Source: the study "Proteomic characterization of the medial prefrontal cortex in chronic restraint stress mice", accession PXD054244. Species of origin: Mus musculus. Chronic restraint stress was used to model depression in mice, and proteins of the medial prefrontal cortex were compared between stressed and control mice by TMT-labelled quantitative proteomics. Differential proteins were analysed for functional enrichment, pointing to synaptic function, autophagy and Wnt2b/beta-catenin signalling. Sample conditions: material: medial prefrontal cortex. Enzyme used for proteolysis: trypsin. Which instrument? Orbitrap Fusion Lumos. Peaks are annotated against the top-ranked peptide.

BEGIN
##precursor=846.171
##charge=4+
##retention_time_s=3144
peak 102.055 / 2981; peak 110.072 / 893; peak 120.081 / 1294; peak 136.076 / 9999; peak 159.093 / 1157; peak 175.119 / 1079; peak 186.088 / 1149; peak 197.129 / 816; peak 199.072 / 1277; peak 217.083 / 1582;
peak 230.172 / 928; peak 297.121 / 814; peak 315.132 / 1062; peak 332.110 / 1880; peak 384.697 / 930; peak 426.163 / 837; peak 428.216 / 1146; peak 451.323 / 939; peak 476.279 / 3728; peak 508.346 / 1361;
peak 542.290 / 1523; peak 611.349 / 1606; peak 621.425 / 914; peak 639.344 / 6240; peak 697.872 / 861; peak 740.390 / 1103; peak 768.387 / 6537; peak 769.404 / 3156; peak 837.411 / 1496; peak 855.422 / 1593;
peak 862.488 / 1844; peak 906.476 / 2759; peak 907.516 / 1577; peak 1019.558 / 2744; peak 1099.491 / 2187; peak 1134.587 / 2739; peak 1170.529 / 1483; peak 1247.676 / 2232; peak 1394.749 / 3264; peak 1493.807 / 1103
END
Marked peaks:
175.119	y1
542.290	y4
906.476	y7
1019.558	y8
1134.587	y9
1247.676	y10
1394.749	y11
697.872	y11^2+
1493.807	y12
476.279	b3
639.344	b4
768.387	b5
855.422	b6
1099.491	b8
1170.529	b9
837.411	b6-18
611.349	a4
740.390	a5
186.088	int(NA)
199.072	int(ES-18)
217.083	int(ES)
297.121	int(NAE-18)
315.132	int(NAE)
332.110	int(SED)
428.216	int(NAEL)
102.055	Imm-E
110.072	Imm-H
120.081	Imm-F
136.076	Imm-Y
What it could be:
1. [TMTpro]-GGGYESEDAYQNAELVFLDIHNIHVMR: 99%
PTMs: a TMTpro tag on the N-terminus
Monoisotopic mass: 3380.6420 Da
Explained intensity: 83%
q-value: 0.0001
Precursor neutral mass: 3380.655 Da